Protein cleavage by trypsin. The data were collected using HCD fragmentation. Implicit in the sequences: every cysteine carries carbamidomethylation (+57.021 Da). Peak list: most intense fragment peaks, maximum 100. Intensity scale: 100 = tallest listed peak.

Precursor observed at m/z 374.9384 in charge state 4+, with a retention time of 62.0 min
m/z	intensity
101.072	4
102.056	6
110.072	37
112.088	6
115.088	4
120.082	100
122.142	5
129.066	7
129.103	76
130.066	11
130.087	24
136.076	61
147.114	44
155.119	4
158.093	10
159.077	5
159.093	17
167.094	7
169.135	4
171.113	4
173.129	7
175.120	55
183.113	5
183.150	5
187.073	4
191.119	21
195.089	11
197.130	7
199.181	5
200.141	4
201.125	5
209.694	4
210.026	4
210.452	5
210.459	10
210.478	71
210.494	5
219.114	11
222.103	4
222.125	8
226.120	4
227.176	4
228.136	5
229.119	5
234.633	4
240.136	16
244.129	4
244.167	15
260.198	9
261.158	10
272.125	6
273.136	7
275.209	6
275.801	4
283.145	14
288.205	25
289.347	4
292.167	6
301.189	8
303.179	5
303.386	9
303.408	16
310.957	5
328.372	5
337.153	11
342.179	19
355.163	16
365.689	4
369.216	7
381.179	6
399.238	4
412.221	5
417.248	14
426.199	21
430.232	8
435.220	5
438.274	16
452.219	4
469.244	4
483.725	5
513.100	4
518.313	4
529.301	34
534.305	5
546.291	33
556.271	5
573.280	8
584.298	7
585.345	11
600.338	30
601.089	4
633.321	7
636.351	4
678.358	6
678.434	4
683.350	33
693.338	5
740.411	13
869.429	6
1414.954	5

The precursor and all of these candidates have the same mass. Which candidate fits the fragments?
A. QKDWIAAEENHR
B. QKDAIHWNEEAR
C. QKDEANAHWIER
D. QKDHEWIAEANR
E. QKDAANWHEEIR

Option E. Per candidate, the matched b and y ions number 1 for A, 1 for B, 2 for C, 2 for D and 8 for E.

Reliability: 0.99
Peak identities: a1 = 101.072; imm E = 102.056; imm H = 110.072; imm R-NH3 = 112.088; b2-H2O++ = 120.082; y1-NH3 = 158.093; imm W = 159.093; y1 = 175.120; b2-NH3 = 240.136; y2 = 288.205; y5++ = 342.179; b3-NH3 = 355.163; y3-H2O = 399.238; y3 = 417.248; b4-NH3 = 426.199; y6++ = 435.220; y7-NH3++ = 483.725; y4 = 546.291; y5 = 683.350; y6 = 869.429